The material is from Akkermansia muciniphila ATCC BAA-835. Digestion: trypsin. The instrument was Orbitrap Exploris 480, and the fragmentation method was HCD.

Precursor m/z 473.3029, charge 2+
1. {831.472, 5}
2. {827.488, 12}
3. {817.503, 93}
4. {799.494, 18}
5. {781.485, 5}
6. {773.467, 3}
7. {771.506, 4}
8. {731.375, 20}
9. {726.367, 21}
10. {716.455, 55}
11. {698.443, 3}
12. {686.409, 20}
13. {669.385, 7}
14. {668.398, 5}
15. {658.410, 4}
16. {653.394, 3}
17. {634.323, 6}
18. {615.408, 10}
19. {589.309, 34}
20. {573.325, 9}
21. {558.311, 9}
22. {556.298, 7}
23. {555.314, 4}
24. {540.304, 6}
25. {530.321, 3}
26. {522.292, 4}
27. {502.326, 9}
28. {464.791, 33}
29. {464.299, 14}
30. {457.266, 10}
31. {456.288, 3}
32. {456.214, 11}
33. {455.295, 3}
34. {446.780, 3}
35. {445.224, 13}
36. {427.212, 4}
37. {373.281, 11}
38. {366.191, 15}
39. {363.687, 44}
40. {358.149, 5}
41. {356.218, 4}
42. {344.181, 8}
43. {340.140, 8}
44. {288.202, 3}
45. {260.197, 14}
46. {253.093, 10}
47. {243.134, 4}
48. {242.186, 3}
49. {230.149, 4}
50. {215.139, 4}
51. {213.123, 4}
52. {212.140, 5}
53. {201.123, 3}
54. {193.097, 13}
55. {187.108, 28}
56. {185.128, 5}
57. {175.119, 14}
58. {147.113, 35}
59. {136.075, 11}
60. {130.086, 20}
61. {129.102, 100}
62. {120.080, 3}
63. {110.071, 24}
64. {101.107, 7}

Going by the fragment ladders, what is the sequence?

The 2+ precursor at m/z 473.3029 corresponds to a neutral mass of 944.591 Da.

In the y series, reading runs from the C-terminus and begins at water plus a proton (19.018):
y1 147.113: +128.095 = K
y2 260.197: +113.084 = L/I
y3 373.281: +113.084 = L/I
y4 502.326: +129.045 = E
y5 615.408: +113.082 = L/I
y6 716.455: +101.047 = T
y7 817.503: +101.048 = T
From the end of the y ladder to the whole peptide (MH+): 128.10 = K

Reading from the N-terminal end, the b series starts at a proton (1.007):
b2 230.149: +229.142 = a gap, perhaps K + T
b ion 573.325: +343.176 = residues not identified by this step
b ion 686.409: +113.084 = L/I
b ion 799.494: +113.085 = L/I
Delta mass, final b ion to full peptide (MH+ minus water): 128.09 = K

The peptide KTTLELLK is the match, with a theoretical mass of 944.591 Da. Caveat: nothing in these steps tells L from I.

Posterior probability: 0.99
Labelled peaks: a1 at 101.107, y1-H2O at 129.102, y1-NH3 at 130.086, y1 at 147.113, b2-H2O at 212.140, b2-NH3 at 213.123, int. TL at 215.139, b2 at 230.149, y2-H2O at 242.186, int. LE at 243.134, y2 at 260.197, int. TLE at 344.181, int. LEL at 356.218, y3 at 373.281, int. TLEL at 457.266, precursor-H2O^2 at 464.299, precursor-NH3^2 at 464.791, y4 at 502.326, b5-H2O at 555.314, b5-NH3 at 556.298, b5 at 573.325, y5 at 615.408, a6 at 658.410, b6-H2O at 668.398, b6-NH3 at 669.385, b6 at 686.409, y6-H2O at 698.443, y6 at 716.455, b7-H2O at 781.485, b7 at 799.494, y7 at 817.503